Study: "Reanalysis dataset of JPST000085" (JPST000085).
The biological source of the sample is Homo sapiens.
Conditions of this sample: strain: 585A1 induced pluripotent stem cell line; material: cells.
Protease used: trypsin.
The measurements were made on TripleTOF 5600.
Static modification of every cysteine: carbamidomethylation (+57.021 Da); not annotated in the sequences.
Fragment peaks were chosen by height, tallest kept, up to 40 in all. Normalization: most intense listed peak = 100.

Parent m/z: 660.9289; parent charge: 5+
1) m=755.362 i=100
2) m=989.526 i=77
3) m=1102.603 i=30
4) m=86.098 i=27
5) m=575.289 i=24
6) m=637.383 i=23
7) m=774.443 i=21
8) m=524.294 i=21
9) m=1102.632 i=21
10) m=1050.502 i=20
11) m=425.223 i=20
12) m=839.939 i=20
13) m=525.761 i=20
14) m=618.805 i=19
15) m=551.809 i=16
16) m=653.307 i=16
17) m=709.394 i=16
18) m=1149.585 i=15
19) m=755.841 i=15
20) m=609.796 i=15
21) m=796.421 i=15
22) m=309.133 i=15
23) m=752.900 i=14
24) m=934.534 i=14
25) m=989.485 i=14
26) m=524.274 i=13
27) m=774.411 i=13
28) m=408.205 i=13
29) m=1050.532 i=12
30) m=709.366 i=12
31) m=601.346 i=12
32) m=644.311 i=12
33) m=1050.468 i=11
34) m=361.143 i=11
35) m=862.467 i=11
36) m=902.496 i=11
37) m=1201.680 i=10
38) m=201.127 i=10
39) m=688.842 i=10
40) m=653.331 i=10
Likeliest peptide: GNHVIRDEEVSSADISSSSEVISQHLVSYR
Probability: 99%
Modifications: none; Error: +1.9 ppm; Share of listed intensity explained: 79%; Cleavages seen: 19 of 29; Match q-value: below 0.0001; Protein's organism: Homo sapiens; Stretches of unproven order: G1-H3, I5-E9, A13-D14, S19-E20, S28-R30
Peak assignments:
86.098	imm(L/I)
201.127	IS internal
309.133	b3
408.205	b4
425.223	y3
524.274	y4
525.761	b9++
551.809	y9++
575.289	b10++
601.346	y10++
609.796	b11-H2O++
618.805	b11++
637.383	y5
653.307	b12-H2O++
688.842	b13-H2O++
709.366	y12++
752.900	y13++
755.362	b14++
774.411	y6
796.421	y14++
839.939	y15++
902.496	y7
989.485	y18++
989.526	y8
1050.468	b20++
1050.502	b9
1102.603	y9
1149.585	b10
1201.680	y10